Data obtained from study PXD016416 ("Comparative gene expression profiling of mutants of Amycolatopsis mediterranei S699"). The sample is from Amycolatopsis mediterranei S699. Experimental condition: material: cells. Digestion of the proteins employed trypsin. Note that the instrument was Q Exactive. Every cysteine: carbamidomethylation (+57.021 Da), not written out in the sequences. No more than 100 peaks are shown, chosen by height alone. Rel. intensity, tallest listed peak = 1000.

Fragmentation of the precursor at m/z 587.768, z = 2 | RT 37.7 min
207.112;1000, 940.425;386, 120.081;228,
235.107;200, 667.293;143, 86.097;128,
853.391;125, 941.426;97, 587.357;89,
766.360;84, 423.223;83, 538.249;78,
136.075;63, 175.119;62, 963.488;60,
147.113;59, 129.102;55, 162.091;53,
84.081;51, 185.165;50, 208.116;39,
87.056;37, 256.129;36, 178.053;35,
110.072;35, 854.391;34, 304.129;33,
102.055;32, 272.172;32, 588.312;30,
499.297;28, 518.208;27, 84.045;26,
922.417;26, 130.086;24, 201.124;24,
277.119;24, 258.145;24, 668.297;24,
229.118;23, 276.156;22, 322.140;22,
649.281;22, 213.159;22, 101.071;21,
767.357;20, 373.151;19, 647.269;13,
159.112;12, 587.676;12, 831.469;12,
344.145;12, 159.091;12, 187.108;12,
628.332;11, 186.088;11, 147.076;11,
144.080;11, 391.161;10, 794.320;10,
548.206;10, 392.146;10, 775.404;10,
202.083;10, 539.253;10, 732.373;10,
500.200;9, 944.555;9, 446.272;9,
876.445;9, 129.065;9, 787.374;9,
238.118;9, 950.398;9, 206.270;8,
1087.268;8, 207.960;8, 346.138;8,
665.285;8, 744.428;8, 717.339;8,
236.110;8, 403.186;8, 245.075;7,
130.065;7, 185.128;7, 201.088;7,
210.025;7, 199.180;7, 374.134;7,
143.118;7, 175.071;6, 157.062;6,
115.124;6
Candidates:
  SFSSVEDFEK 99%
Modified residues: none | Elemental formula: C52H75N11O20 | Share of listed intensity explained: 73% | Bond coverage: 8 of 9 | Species: Amycolatopsis mediterranei | Observed mass: 1173.521 Da | Order taken from the database: S1-F2
Annotation: {"84.045": "Imm-E-18", "84.081": "Imm-K-17", "102.055": "Imm-E", "120.081": "Imm-F", "129.102": "y1-18", "130.086": "y1-17", "147.076": "int SS-28", "147.113": "y1", "157.062": "int SS-18", "159.112": "int SV-28", "175.071": "int SS", "187.108": "int SV", "201.124": "int VE-28", "207.112": "a2", "208.116": "a2+i", "229.118": "int VE", "235.107": "b2", "236.110": "b2+i", "245.075": "int ED", "258.145": "y2-18", "276.156": "y2", "277.119": "int FE", "304.129": "b3-18", "322.140": "b3", "344.145": "int VED", "374.134": "int EDF-18", "391.161": "b4-18", "392.146": "int EDF", "423.223": "y3", "538.249": "y4", "539.253": "y4+i", "649.281": "y5-18", "667.293": "y5", "668.297": "y5+i", "766.360": "y6", "853.391": "y7", "854.391": "y7+i", "922.417": "y8-18", "940.425": "y8", "941.426": "y8+i"}